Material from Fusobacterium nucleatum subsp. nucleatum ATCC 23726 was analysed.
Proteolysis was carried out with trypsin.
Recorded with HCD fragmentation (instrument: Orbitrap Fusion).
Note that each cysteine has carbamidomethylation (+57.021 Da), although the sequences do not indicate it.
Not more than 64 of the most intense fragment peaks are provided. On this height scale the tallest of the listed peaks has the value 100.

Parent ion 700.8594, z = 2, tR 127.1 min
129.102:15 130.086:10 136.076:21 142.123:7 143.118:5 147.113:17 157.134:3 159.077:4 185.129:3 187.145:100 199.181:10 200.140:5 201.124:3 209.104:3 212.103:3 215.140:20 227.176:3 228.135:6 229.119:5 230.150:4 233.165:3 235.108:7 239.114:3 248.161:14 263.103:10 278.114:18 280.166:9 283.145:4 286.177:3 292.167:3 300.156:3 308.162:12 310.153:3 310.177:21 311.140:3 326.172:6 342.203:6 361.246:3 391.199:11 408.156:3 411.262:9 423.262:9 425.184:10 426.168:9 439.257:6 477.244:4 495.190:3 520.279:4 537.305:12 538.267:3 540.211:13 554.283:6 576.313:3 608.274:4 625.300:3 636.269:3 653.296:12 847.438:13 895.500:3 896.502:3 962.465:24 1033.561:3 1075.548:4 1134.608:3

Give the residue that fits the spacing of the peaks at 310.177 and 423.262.
A gap of 113.085 fits leucine or isoleucine (L/I), residue mass 113.084.

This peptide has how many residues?
11 residues long.

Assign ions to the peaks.
y(1) at 147.11, y(2) at 310.18, y(3) at 423.26, y(4) at 537.31, y(6) at 847.44, y(7) at 962.47, y(8) at 1075.55, b(3) at 326.17, b(4) at 439.26, b(5) at 554.28, y(1)-H2O at 129.10, y(1)-NH3 at 130.09, y(2)-H2O at 292.17, y(4)-NH3 at 520.28, b(3)-H2O at 308.16, a(4) at 411.26, internal-LID at 342.20, internal-YNL at 391.20, internal-FYN at 425.18, internal-DFY at 426.17, internal-FYNL at 538.27, internal-DFYN at 540.21, imm(Y) at 136.08

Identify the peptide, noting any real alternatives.
(-17.03)-QTLIDFYNLYK (99%)

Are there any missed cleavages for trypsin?
Zero.

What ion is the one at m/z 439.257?
Peak at m/z 439.257, assigned b(4): the first 4 residues (QTLI), charge 1+.

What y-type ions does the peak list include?
y1, y2, y3, y4, y6, y7 and y8.

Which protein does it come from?
Bifunctional protein GlmU (glmU, Q8RHM3), residues 107 to 117.